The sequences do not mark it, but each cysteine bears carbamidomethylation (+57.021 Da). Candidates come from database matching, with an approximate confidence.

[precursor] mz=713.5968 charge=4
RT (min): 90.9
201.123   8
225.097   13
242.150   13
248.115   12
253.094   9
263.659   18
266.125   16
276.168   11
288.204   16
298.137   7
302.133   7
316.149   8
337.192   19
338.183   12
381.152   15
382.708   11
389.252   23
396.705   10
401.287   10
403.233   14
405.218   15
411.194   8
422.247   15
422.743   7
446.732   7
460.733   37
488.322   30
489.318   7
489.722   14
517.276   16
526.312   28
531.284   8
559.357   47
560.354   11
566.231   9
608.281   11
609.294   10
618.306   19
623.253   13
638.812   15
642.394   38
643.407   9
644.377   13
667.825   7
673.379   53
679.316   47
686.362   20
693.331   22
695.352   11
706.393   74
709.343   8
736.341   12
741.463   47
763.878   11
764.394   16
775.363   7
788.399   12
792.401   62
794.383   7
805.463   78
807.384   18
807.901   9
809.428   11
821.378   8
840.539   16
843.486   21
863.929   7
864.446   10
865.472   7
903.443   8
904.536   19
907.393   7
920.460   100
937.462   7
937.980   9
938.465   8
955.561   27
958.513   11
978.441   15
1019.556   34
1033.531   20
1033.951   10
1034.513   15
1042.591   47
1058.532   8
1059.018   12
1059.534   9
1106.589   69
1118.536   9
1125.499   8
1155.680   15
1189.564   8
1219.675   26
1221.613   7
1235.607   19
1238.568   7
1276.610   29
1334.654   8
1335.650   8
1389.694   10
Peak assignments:
| m/z | ion |
|---|---|
| 276.168 | y2 +TR |
| 389.252 | y3 +L |
| 526.312 | y4 +H |
| 263.659 | y4 2+ |
| 673.379 | y5 +F |
| 337.192 | y5 2+ |
| 843.486 | y7 +GI |
| 422.247 | y7 2+ |
| 958.513 | y8 +D |
| 1118.536 | y9 +C |
| 1189.564 | y10 +A |
| 1276.610 | y11 +S |
| 638.812 | y11 2+ |
| 1389.694 | y12 +I |
| 695.352 | y12 2+ |
| 763.878 | y13 2+ +H |
| 807.384 | y14 2+ +S |
| 863.929 | y15 2+ +L |
| 937.462 | y16 2+ +F |
| 1058.532 | y19 2+ +GNA |
| 266.125 | b3 +GAH |
| 381.152 | b4 +N[Deamidated] |
| 566.231 | b6 +GQ |
| 623.253 | b7 +G |
| 736.341 | b8 +L |
| 907.393 | b10 +GN |
| 978.441 | b11 +A |
| 489.722 | b11 2+ |
| 1125.499 | b12 +F |
| 1238.568 | b13 +L |
| 788.399 | b16 2+ +SHI |
| 248.115 | b3-H2O |
| 775.363 | b9-H2O |
| 709.343 | precursor-NH3 4+ |
| 338.183 | internal-LSH |
Likeliest peptide: GAHN[Deamidated]GQGLGNAFLSHISACDGIFHLTR (very strong, 98%)
Monoisotopic mass: 2850.3620 Da
Mass error: -1.4 ppm
Share of listed intensity explained: 27%
Cleavages seen: 20 of 26
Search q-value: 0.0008
Source protein: Obg-like ATPase 1 (OLA1, Q9NTK5)
Organism: Homo sapiens
Measured neutral mass: 2850.358 Da
Stretches of unproven order: G1-H3, G5-Q6, G9-N10, G21-I22, T26-R27

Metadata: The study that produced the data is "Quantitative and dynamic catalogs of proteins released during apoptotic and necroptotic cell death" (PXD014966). The origin of the sample is Homo sapiens. The sample: time: 3 h; method: label-free. Digestion enzyme: trypsin. The experiment used HCD for fragmentation.